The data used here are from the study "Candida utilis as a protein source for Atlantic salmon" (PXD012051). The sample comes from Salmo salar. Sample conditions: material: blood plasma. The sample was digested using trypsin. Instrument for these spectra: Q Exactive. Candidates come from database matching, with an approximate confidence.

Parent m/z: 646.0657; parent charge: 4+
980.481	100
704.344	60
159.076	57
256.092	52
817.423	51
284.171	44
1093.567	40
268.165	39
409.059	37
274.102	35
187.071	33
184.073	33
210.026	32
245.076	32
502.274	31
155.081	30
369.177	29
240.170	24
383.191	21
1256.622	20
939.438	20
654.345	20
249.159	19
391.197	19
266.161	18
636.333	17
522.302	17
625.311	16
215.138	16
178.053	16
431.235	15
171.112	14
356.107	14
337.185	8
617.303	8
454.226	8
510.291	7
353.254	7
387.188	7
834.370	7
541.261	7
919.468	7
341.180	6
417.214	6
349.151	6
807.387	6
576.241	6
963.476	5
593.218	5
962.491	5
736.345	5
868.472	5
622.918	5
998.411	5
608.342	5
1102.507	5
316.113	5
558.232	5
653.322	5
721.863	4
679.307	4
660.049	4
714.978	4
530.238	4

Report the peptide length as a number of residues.
A total of 23 residues.

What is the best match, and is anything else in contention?
1. DASLPGILEDEANYLYISDAFHK (prob. 99%)

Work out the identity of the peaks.
internal-PG	155.081
a2	159.076
internal-GI	171.112
b2	187.071
internal-ED	245.076
b3-H2O	256.092
y2-H2O	266.161
internal-LPG	268.165
b3	274.102
y2	284.171
internal-DEA	316.113
internal-ANY	349.151
b4-H2O	369.177
b4	387.188
internal-NYL	391.197
y3	431.235
y4	502.274
internal-PGILE	510.291
b6	541.261
y5	617.303
b7-H2O	636.333
b7	654.345
y6	704.344
y7	817.423
y8	980.481
y9	1093.567
y10	1256.622

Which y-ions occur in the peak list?
y2, y3, y4, y5, y6, y7, y8, y9 and y10.

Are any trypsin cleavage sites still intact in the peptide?
No missed cleavages.